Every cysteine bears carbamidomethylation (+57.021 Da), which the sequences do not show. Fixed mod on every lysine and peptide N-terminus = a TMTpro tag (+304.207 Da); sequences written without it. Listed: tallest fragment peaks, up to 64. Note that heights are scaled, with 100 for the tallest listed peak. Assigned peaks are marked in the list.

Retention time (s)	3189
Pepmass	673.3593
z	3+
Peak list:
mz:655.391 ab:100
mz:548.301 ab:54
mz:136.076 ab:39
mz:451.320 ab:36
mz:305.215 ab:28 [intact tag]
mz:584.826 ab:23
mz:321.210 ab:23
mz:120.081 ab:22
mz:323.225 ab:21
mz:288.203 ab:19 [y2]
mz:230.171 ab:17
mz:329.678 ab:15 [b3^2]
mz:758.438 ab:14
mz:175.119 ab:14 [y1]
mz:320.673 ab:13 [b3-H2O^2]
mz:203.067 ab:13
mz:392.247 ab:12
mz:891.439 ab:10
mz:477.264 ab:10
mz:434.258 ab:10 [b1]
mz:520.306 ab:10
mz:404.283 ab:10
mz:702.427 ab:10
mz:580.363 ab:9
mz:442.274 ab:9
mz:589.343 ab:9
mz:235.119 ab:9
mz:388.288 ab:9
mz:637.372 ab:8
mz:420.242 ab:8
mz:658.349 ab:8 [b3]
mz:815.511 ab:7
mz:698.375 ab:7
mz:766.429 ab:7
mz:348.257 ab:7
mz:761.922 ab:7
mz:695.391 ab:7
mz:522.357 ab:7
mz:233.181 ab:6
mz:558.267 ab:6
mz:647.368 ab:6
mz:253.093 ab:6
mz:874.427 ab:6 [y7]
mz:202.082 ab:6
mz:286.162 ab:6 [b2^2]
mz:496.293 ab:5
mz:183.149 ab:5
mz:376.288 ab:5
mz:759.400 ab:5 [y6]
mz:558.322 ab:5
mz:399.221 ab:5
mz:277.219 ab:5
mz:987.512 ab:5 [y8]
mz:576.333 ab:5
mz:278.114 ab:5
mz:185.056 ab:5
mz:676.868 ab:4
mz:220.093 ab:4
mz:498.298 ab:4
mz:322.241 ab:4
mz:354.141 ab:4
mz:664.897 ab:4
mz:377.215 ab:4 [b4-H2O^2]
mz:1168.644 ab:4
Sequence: EHSILM[+15.9949]IDEINDIR
Confidence in the match: fairly confident
Modified residues: oxidation on M6
Chemical formula: C80[13C]7H145N21[15N]2O29S
Theoretical neutral mass: 2017.0475 Da
Precursor neutral mass: 2017.056 Da

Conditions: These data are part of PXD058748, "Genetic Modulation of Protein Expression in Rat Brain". In terms of species, the sample is from Rattus norvegicus. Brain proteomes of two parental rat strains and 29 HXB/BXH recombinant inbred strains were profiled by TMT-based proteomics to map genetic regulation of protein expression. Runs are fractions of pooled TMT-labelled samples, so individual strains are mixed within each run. Conditions of this sample: material: whole brain. For digestion, trypsin was used. Setup: Orbitrap Fusion, HCD.